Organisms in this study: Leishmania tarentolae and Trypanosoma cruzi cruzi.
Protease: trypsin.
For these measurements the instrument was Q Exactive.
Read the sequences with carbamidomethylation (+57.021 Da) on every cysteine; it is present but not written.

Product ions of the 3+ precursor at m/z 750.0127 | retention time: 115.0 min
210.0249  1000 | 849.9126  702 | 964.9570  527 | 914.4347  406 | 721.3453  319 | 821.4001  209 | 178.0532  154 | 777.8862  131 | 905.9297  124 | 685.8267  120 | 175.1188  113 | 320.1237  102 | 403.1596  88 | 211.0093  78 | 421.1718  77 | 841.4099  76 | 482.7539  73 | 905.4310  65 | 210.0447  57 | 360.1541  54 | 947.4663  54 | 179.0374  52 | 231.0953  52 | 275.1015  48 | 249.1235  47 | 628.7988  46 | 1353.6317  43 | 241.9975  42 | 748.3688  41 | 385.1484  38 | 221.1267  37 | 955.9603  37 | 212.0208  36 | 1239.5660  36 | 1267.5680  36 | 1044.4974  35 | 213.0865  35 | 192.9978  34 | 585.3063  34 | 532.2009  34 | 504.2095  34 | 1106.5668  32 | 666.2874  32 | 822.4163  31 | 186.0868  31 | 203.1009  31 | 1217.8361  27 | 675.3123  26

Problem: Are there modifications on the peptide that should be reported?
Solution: No, there is none to report.

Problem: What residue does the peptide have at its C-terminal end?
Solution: R, arginine.

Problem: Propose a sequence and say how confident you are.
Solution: DGFTEGSLANYEAQYRAAER (99%)

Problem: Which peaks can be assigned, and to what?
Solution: y15++ = 849.9126, y17++ = 964.9570, y16++ = 914.4347, y12++ = 721.3453, y14++ = 821.4001, y13++ = 777.8862, y16-H2O++ isotope = 905.9297, y11++ = 685.8267, y1 = 175.1188, b3 = 320.1237, b4-H2O = 403.1596, b4 = 421.1718, y8++ = 482.7539, y16-H2O++ = 905.4310, y8-NH3 = 947.4663, int TE = 231.0953, int FT = 249.1235, y10++ = 628.7988, y6-NH3 = 748.3688, int FT-CO = 221.1267, y17-H2O++ = 955.9603, y10-NH3 = 1239.5660, int TE-H2O = 213.0865, y5-NH3 = 585.3063, b5-H2O = 532.2009, int AN = 186.0868, int TE-CO = 203.1009

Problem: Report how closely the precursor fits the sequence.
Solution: The deviation from the calculated m/z of 750.0137 is -1.3 ppm.

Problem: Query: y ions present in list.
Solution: y1, y8, y10, y11, y12, y13, y14, y15, y16 and y17.